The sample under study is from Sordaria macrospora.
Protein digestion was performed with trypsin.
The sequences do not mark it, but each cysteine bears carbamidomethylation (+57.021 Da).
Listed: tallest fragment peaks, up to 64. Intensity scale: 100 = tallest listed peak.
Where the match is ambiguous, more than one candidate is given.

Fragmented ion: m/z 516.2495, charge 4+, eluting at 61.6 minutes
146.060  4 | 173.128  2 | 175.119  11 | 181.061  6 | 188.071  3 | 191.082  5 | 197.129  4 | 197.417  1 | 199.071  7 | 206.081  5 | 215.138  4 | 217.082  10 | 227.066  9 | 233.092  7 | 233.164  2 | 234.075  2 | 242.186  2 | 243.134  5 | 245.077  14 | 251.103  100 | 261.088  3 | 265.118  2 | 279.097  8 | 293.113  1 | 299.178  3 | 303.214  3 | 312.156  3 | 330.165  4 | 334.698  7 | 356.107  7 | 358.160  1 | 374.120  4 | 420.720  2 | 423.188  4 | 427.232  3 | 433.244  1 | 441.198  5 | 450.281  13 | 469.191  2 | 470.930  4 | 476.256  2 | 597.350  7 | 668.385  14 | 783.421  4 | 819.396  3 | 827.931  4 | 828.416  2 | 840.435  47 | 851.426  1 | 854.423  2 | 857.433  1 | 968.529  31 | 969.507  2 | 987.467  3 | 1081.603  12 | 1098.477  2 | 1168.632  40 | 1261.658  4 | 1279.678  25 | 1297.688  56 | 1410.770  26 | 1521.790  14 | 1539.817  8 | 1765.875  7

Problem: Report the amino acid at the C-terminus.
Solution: Arginine, i.e. R.

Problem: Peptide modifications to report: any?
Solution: None.

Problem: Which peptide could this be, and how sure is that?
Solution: DYEDEIESLKGDAFFKR - 99%

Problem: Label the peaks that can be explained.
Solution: y1 = 175.119, y2 = 303.214, y3 = 450.281, y4 = 597.350, y4^2 = 299.178, y5 = 668.385, y5^2 = 334.698, y6 = 783.421, y7 = 840.435, y7^2 = 420.720, y8 = 968.529, y9 = 1081.603, y10 = 1168.632, y11 = 1297.688, y12 = 1410.770, y12^3 = 470.930, y13 = 1539.817, y14^2 = 827.931, b2 = 279.097, y8-NH3^2 = 476.256, y11-H2O = 1279.678, y13-H2O = 1521.790, y15-H2O = 1765.875, b2-H2O = 261.088, a2 = 251.103, ES-H2O internal = 199.071, EI-CO internal = 215.138, ES internal = 217.082, ED-H2O internal = 227.066, LK internal = 242.186, EI internal = 243.134, ED internal = 245.077, YE-CO internal = 265.118, YE internal = 293.113, IES-H2O internal = 312.156, IES internal = 330.165, EDE-H2O internal = 356.107, DEI internal = 358.160, EDE internal = 374.120

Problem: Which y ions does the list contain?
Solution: y1, y2, y3, y4, y5, y6, y7, y8, y9, y10, y11, y12, y13 and y14.

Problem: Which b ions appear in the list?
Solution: b2.

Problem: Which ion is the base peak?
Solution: m/z 251.103 = a2; the first 2 residues (DY), charge 1+, minus CO.